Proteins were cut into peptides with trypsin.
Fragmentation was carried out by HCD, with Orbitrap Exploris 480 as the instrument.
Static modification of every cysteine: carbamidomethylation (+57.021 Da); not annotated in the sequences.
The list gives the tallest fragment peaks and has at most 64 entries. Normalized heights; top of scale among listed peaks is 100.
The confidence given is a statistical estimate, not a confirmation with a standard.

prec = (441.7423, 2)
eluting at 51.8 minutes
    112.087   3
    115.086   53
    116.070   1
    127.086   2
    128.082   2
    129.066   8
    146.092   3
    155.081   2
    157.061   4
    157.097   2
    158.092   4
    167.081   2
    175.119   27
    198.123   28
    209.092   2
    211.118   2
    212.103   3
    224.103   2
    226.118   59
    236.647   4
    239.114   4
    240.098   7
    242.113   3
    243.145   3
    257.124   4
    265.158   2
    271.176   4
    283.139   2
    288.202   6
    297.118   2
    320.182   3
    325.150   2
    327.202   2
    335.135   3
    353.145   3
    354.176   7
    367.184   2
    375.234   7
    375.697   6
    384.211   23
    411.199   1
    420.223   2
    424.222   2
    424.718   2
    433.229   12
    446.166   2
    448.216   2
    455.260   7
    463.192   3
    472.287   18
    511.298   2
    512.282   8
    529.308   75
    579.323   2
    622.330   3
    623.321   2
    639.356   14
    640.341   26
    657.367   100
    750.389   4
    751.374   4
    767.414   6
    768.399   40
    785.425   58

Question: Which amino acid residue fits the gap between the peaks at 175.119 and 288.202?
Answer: The two peaks differ by 113.083; this matches leucine or isoleucine (L/I), residue mass 113.084.

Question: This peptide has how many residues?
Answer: Its length is 8 residues.

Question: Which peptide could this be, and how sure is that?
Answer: PQQGPSLR (prob. 99%)

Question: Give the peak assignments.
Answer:
- 112.087: imm(R-NH3)
- 127.086: int. GP-CO
- 155.081: int. GP
- 158.092: y1-NH3
- 175.119: y1
- 198.123: a2
- 209.092: b2-NH3
- 224.103: int. GPS-H2O
- 226.118: b2
- 236.647: y4++
- 242.113: int. GPS
- 257.124: int. QQ
- 265.158: y5++
- 271.176: y2-NH3
- 283.139: int. QGP
- 288.202: y2
- 320.182: y6-H2O++
- 354.176: b3
- 375.234: y3
- 384.211: y7-H2O++
- 411.199: b4
- 433.229: precursor-NH3++
- 455.260: y4-NH3
- 472.287: y4
- 511.298: y5-H2O
- 512.282: y5-NH3
- 529.308: y5
- 639.356: y6-H2O
- 640.341: y6-NH3
- 657.367: y6
- 767.414: y7-H2O
- 768.399: y7-NH3
- 785.425: y7